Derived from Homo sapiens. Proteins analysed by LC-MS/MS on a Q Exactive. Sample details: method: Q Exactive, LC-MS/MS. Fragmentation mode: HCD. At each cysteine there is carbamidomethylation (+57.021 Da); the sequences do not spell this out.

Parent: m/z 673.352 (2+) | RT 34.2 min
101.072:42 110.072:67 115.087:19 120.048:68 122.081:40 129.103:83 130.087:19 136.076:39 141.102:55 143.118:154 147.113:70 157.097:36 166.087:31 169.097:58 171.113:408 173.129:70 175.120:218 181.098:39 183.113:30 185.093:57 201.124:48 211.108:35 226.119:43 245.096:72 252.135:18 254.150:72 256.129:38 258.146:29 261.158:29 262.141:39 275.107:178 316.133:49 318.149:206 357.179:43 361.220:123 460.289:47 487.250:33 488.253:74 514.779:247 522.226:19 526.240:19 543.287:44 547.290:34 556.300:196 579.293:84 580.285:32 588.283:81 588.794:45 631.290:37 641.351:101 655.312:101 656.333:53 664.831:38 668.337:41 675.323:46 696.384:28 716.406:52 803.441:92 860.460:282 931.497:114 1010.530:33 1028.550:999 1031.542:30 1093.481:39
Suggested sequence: AVM(ox)PAGSQQVSVR
Chance of being right: 0.99
Alternative assignments: none found
PTMs: oxidation on M3 | Elemental formula: C55H96N18O19S | Monoisotopic mass: 1344.6820 Da | Intensity explained: 63% | Bond coverage: 9 of 12 | Organism: Homo sapiens | Stretches of unproven order: A1-V2, S11-V12
Fragment assignments:
- 175.120: y1+
- 361.220: y3+
- 460.289: y4+
- 716.406: y6+
- 803.441: y7+
- 860.460: y8+
- 931.497: y9+
- 1028.550: y10+
- 514.779: y10++
- 171.113: b2+
- 318.149: b3+
- 1010.530: y10-H2O+
- 579.293: y11-H2O++
- 254.150: b3-CH4SO+
- 143.118: a2+
- 641.351: parent-CH4SO++
- 664.831: parent-NH3++
- 141.102: internal-PA-CO
- 169.097: internal-PA
- 226.119: internal-PAG
- 245.096: internal-M(ox)P
- 316.133: internal-M(ox)PA
- 101.072: imm. Q